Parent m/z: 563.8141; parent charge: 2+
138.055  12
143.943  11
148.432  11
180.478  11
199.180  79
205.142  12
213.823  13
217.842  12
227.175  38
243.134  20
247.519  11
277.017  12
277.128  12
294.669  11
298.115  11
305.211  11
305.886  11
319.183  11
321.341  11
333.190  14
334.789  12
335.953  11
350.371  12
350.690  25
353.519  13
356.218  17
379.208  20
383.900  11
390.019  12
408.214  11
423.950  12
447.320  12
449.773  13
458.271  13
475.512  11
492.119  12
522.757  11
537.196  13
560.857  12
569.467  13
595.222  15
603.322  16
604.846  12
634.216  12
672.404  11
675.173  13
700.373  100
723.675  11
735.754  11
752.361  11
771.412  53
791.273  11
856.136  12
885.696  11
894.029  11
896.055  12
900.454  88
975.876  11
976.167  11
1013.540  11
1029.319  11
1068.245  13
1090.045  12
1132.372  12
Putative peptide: LLEAPSNNLR
Confidence: 0.99
Mods: none | Formula: C48H83N15O16 | Monoisotopic mass: 1125.6142 Da | Precursor mass error: -0.5 ppm | Explained intensity: 39% | Bond coverage: 5 of 9 | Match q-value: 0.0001 | Taxon: Chlamydomonas reinhardtii | Measured neutral mass: 1125.614 Da | Order taken from the database: S6-R10
Ions assigned: y6 (700.373), y8 (900.454), a2 (199.180), y7 (771.412), b2 (227.175), y6^2 (350.690), b3 (356.218), y5 (603.322), y9 (1013.540)

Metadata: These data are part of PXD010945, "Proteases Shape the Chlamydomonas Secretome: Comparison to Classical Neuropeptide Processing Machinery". The analysed material came from Chlamydomonas reinhardtii. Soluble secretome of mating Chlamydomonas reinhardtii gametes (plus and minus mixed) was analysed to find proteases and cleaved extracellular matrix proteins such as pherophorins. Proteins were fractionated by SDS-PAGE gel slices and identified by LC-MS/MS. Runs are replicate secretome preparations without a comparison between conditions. Conditions of this sample: material: soluble secretome of mating gametes; extract: SDS-PAGE gel slice, tryptic digest. The digestion used trypsin. Source instrument: Orbitrap Fusion.